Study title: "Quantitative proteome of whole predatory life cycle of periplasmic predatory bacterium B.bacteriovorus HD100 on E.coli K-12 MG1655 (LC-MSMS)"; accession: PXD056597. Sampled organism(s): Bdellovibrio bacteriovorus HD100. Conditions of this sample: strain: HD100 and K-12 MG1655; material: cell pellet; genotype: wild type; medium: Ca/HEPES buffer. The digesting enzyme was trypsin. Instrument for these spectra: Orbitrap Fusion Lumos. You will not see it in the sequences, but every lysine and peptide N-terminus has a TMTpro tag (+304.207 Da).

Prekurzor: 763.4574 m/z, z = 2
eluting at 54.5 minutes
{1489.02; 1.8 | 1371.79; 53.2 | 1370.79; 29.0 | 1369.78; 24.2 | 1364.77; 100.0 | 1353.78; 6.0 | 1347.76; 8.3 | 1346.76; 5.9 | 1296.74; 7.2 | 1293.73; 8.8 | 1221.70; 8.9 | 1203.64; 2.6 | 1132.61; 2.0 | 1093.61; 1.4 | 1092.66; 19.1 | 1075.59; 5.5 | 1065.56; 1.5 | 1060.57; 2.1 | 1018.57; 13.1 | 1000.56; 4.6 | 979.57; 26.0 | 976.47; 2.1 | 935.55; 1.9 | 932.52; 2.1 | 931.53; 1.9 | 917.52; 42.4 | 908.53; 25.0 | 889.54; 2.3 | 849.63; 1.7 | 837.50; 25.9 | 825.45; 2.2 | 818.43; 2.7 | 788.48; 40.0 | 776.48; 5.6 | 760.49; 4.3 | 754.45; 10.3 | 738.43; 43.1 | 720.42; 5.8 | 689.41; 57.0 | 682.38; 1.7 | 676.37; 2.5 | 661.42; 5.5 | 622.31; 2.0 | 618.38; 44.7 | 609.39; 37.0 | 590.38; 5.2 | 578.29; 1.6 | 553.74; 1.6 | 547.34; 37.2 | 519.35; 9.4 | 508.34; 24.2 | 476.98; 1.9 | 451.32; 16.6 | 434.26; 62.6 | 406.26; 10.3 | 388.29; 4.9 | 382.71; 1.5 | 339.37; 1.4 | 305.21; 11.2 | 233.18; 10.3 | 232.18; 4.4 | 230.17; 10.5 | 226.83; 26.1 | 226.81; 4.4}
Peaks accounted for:
* 305.21 = tag ion
* 406.26 = a1
* 434.26 = b1
* 451.32 = y1
* 508.34 = y2
* 519.35 = a2
* 547.34 = b2
* 590.38 = a3
* 609.39 = y3
* 618.38 = b3
* 661.42 = a4
* 689.41 = b4
* 720.42 = y4-H2O
* 738.43 = y4
* 754.45 = prec-H2O++
* 760.49 = a5
* 788.48 = b5
* 837.50 = y5
* 908.53 = y6
* 917.52 = b6
* 979.57 = y7
* 1000.56 = b7-H2O
* 1018.57 = b7
* 1075.59 = b8
* 1092.66 = y8
Candidate sequences: {"EIAAVETGK": "very high"}
Modifications: only the fixed ones
Theoretical neutral mass: 1524.9009 Da
Error: -0.4 ppm
Bonds covered: 8 of 8
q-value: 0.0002